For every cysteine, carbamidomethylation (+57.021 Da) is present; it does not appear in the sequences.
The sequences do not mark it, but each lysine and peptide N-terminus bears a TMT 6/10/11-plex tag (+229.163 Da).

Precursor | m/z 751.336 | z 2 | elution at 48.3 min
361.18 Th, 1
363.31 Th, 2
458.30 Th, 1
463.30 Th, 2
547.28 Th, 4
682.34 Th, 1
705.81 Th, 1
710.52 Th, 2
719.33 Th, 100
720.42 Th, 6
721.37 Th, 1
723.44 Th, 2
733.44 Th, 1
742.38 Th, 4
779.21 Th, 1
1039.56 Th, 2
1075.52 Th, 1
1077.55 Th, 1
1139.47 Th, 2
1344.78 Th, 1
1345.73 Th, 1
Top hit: MM[Oxidation]AAECAESTR (75%); alternatively M[Oxidation]MAAECAESTR (15%)
The peaks do not settle the modification site.
Taxon: Paratrimastix pyriformis
Neutral mass: 1500.657 Da
Identified fragments, taking the likeliest candidate:
361.18 Th, 1 (unknown)
363.31 Th, 2 (unknown)
458.30 Th, 1 (unknown)
463.30 Th, 2 (unknown)
547.28 Th, 4 (unknown)
682.34 Th, 1 (unknown)
705.81 Th, 1 (unknown)
710.52 Th, 2 (unknown)
719.33 Th, 100 (unknown)
720.42 Th, 6 (unknown)
721.37 Th, 1 (unknown)
723.44 Th, 2 (y_6)
733.44 Th, 1 (unknown)
742.38 Th, 4 (prec-H2O^2)
779.21 Th, 1 (unknown)
1039.56 Th, 2 (unknown)
1075.52 Th, 1 (unknown)
1077.55 Th, 1 (unknown)
1139.47 Th, 2 (b_8)
1344.78 Th, 1 (unknown)
1345.73 Th, 1 (unknown)

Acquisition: The sample analysed here came from Paratrimastix pyriformis. Sample conditions: material: cells; tmt channels: differential centrifugation subcellular fractions (LOPIT). For digestion, trypsin was used. Instrument: Orbitrap Fusion; fragmentation: CID. Fragments were measured at unit resolution, so match them within 0.5 m/z.